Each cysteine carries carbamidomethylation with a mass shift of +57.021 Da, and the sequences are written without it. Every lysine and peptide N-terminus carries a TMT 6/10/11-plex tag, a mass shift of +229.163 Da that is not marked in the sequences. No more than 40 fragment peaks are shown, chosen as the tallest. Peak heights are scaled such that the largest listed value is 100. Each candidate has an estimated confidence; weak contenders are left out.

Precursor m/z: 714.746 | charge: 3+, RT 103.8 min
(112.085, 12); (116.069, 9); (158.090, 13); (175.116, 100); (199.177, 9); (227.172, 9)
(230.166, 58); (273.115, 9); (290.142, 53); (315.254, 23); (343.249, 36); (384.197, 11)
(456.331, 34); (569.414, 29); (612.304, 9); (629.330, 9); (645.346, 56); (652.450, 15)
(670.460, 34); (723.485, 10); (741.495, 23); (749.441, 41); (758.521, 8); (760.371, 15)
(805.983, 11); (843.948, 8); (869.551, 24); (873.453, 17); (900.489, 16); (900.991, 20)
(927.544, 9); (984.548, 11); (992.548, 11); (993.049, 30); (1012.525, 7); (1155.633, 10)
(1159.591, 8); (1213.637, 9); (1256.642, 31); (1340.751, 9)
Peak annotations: 175.116 = y1 +R; 290.142 = y2 +D; 645.346 = y5 +LLE; 760.371 = y6 +D; 873.453 = y7 +L; 843.948 = y14^2; 900.489 = y15^2 +I; 343.249 = b1 +I; 456.331 = b2 +I; 569.414 = b3 +L; 670.460 = b4 +T; 741.495 = b5 +A; 869.551 = b6 +Q; 749.441 = b11^2; 805.983 = b12^2 +L; 984.548 = b15^2 +LED; 158.090 = y1-NH3; 273.115 = y2-NH3; 1012.525 = y8-NH3; 1159.591 = y9-NH3; 1256.642 = y10-NH3; 652.450 = b4-H2O; 723.485 = b5-H2O; 315.254 = a1; 199.177 = int(IL-CO); 227.172 = int(IL); 629.330 = int(PFRLD); 112.085 = R-NH3 immonium; 230.166 = cleaved tag; 900.991 = y15^2 iso1
Top candidate: IILTAQPFRLDLLEDR
P(correct): 99%
Mods: only the fixed ones; Bonds covered: 12 of 15; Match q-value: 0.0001; Observed mass: 2141.216 Da; Order not shown by the fragments: P7-R9, L13-E14

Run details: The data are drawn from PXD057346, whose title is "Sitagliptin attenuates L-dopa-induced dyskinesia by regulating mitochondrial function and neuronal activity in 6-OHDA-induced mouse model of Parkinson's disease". In terms of species, the sample is from Mus musculus. Recorded for this sample: run type: fraction series; material: striatum; mixed conditions: vehicle + L-dopa and sitagliptin + L-dopa; fraction: fraction 01. The protease here was trypsin. Mass spectrometer: Orbitrap Exploris 240. Fragmentation method: HCD.